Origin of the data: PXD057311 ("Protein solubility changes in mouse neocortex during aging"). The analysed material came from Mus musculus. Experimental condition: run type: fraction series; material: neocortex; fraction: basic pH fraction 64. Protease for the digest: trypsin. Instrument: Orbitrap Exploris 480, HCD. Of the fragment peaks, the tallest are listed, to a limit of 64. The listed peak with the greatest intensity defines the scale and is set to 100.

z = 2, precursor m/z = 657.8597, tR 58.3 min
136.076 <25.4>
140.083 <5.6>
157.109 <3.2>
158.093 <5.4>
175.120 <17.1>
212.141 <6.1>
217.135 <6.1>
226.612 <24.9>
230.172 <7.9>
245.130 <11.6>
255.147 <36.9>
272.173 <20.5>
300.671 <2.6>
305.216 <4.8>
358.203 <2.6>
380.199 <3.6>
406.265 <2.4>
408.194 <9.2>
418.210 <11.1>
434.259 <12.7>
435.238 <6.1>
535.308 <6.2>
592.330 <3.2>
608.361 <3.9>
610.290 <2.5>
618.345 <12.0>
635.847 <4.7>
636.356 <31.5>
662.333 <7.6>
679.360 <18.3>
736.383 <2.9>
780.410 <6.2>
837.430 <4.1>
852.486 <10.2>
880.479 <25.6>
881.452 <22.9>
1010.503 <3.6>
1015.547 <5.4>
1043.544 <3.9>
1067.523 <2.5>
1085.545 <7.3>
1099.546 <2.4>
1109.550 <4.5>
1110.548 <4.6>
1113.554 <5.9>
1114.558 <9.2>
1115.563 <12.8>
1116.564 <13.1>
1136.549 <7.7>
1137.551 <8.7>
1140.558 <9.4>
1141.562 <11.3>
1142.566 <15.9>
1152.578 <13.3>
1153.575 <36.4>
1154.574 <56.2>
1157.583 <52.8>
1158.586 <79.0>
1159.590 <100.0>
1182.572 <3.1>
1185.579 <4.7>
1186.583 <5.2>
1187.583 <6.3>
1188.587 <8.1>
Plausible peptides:
  (+304.21)-ETTPFYPR - 0.99
Molecular formula: C55[13C]7H92N12[15N]2O17
Error: +8.2 ppm
Share of listed intensity explained: 35%
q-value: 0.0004
Neutral mass: 1313.705 Da
Order taken from the database: P4-F5
Fragment annotation: [(175.120, "y1"), (272.173, "y2"), (435.238, "y3"), (679.360, "y5"), (780.410, "y6"), (881.452, "y7"), (434.259, "b1"), (535.308, "b2"), (636.356, "b3"), (880.479, "b5"), (1043.544, "b6"), (157.109, "y1-H2O"), (158.093, "y1-NH3"), (255.147, "y2-NH3"), (418.210, "y3-NH3"), (662.333, "y5-NH3"), (618.345, "b3-H2O"), (406.265, "a1"), (608.361, "a3"), (852.486, "a5"), (1015.547, "a6"), (408.194, "PFY internal"), (136.076, "imm Y"), (305.216, "whole tag")]